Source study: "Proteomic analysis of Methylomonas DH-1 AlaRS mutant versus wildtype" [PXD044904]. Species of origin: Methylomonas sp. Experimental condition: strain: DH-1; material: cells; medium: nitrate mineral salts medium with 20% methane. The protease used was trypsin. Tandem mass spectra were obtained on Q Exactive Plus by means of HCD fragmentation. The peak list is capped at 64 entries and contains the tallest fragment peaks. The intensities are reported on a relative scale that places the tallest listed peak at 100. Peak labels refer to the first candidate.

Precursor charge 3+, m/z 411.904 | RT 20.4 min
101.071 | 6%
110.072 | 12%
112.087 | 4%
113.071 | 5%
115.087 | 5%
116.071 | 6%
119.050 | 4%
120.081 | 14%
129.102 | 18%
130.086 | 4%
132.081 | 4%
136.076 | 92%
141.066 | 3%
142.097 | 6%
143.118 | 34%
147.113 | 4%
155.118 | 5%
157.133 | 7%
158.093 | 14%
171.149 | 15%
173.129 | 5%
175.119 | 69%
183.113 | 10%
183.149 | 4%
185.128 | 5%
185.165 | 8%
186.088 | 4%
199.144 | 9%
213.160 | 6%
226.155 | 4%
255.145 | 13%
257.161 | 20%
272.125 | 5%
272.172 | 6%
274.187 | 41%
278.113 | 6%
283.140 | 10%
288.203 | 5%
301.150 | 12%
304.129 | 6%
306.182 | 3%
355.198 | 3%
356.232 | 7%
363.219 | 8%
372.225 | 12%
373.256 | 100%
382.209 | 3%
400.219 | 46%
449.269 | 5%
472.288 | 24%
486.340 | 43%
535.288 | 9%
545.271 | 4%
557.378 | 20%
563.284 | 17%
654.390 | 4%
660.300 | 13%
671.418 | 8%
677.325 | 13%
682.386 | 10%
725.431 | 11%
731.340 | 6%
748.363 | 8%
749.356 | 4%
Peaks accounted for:
* 175.119 = y1 +R
* 274.187 = y2 +V
* 373.256 = y3 +V
* 486.340 = y4 +L
* 557.378 = y5 +A
* 671.418 = y6 +N
* 301.150 = b3 +KGD
* 400.219 = b4 +V
* 563.284 = b5 +Y
* 677.325 = b6 +N
* 748.363 = b7 +A
* 158.093 = y1-NH3
* 257.161 = y2-NH3
* 356.232 = y3-NH3
* 654.390 = y6-NH3
* 283.140 = b3-H2O
* 382.209 = b4-H2O
* 545.271 = b5-H2O
* 660.300 = b6-NH3
* 731.340 = b7-NH3
* 372.225 = a4
* 535.288 = a5
* 157.133 = int. AL-CO
* 171.149 = int. VV-CO
* 185.128 = int. AL
* 185.165 = int. LV-CO
* 186.088 = int. NA
* 199.144 = int. VV
* 213.160 = int. LV
* 272.125 = int. GDV
* 278.113 = int. YN
* 112.087 = imm(R-NH3)
* 136.076 = imm(Y)
Candidate: KGDVYNALVVR, 99%
Explained intensity: 72% | Precursor neutral mass: 1232.690 Da | Residues the ladder does not order: K1-D3